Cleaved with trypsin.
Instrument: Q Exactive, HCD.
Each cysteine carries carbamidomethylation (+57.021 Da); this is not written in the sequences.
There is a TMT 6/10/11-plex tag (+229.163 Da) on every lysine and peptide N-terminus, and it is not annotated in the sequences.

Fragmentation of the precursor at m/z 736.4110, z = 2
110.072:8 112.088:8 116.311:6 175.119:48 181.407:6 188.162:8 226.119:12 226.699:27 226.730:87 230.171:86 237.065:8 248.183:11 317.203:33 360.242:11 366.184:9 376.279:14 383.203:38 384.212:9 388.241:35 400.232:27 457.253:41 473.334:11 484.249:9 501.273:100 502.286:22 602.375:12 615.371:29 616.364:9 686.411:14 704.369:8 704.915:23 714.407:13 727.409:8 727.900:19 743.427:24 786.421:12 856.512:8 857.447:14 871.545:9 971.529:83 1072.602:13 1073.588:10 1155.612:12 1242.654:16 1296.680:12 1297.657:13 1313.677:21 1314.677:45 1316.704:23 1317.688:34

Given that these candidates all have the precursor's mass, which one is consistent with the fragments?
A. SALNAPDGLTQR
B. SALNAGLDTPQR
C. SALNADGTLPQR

SALNAGLDTPQR, labeled B.

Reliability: 0.98
Marked peaks: 501.27 y4 | 230.17 tag ion | 971.53 b8 | 175.12 y1 | 383.20 y3-NH3 | 388.24 b2 | 317.20 b1 | 615.37 b4 | 400.23 y3 | 743.43 b6 | 727.90 prec-NH3++ | 857.45 y8 | 686.41 b5 | 1072.60 b9 | 786.42 y7 | 226.12 int. PQ | 1155.61 y11 | 473.33 a3 | 360.24 a2 | 1073.59 b9 isotope | 616.36 b4 isotope | 484.25 y4-NH3 | 384.21 y3-NH3 isotope | 856.51 b7 | 112.09 imm(R-NH3) | 727.41 prec-H2O++